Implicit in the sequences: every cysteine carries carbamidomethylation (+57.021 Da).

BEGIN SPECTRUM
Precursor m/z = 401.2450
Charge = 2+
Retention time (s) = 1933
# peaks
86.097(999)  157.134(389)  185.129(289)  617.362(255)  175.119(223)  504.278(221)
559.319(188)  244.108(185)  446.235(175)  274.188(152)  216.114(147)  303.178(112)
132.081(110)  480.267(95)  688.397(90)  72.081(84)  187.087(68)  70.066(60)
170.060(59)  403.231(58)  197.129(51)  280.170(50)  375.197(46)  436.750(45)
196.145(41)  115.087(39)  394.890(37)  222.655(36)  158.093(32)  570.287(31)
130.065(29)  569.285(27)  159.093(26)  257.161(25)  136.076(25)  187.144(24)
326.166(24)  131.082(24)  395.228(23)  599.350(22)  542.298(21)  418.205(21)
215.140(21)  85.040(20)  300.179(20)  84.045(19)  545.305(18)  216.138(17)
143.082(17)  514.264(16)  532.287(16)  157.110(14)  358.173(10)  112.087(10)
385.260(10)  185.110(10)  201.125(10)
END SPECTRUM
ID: LALTEVR
Certainty: 0.99
Modified residues: none; Calculated mass: 800.4756 Da; Matched intensity: 61%; Protein match: Amidohydrolase (FRAAL0327, Q0RTU5); Residues: 284-290; Precursor neutral mass: 800.475 Da; Order not shown by the fragments: none
Fragment ions:
72.081	V immonium
84.045	E-H2O immonium
86.097	L/I immonium
112.087	R-NH3 immonium
157.110	y(1)-H2O
157.134	a(2)
158.093	y(1)-NH3
175.119	y(1)
185.129	b(2)
187.144	int(LT-CO)
197.129	int(LT-H2O)
215.140	int(LT)
257.161	y(2)-NH3
274.188	y(2)
300.179	y(5)-H2O 2+
403.231	y(3)
504.278	y(4)
599.350	y(5)-H2O
617.362	y(5)
688.397	y(6)

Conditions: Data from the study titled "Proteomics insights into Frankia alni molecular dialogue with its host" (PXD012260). The sample was sourced from Frankia alni ACN14a. Experimental condition: strain: ACN14a. The digestion used trypsin. Acquisition was done on Q Exactive.